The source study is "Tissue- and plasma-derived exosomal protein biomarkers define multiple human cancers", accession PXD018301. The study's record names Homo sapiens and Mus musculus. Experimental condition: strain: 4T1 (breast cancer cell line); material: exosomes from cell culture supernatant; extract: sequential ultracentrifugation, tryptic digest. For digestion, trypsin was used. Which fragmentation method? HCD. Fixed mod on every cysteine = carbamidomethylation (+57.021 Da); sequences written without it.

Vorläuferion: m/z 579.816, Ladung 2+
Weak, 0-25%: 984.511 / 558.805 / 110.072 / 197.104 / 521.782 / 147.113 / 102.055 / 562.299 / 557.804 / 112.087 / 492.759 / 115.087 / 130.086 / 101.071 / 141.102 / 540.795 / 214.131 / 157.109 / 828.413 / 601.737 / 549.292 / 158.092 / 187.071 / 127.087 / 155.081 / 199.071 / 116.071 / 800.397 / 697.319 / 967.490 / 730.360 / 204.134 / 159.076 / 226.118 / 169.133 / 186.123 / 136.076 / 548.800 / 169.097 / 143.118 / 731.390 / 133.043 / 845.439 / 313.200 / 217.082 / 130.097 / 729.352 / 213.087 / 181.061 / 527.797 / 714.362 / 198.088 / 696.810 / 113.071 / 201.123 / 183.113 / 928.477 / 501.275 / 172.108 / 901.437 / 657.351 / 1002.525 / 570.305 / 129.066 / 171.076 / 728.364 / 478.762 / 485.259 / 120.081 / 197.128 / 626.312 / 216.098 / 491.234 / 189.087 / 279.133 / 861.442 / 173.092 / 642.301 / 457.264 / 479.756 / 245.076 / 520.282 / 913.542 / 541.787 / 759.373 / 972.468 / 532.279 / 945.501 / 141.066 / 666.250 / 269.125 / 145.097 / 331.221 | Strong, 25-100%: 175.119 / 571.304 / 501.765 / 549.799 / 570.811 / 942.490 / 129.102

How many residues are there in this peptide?
A total of 10 residues.

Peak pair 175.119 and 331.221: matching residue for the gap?
Peak-to-peak difference 156.102; matches arginine (R), residue mass 156.101.

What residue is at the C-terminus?
It is arginine (R).

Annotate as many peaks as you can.
175.119 [y1]; 571.304 [precursor-NH3 2+]; 570.811 [precursor-H2O 2+]; 984.511 [b9]; 197.104 [b2-NH3]; 112.087 [imm. R-NH3]; 492.759 [b9 2+]; 214.131 [b2]; 157.109 [y1-H2O]; 828.413 [b8]; 158.092 [y1-NH3]; 967.490 [b9-NH3]; 313.200 [b3]; 714.362 [b7]; 928.477 [y8-NH3]; 657.351 [b6]; 728.364 [y6-NH3]; 485.259 [y4-NH3]; 945.501 [y8]; 331.221 [y2]

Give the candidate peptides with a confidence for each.
* GRVTGWGNRR, probability 98%

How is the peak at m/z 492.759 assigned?
m/z 492.759 is assigned as b9 2+, that is, the first 9 residues (GRVTGWGNR), charge 2+.

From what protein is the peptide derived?
Prothrombin (F2, P00735, Bos taurus), residues 502 to 511.

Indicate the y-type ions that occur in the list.
y1, y2 and y8.

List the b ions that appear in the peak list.
b2, b3, b6, b7, b8 and b9.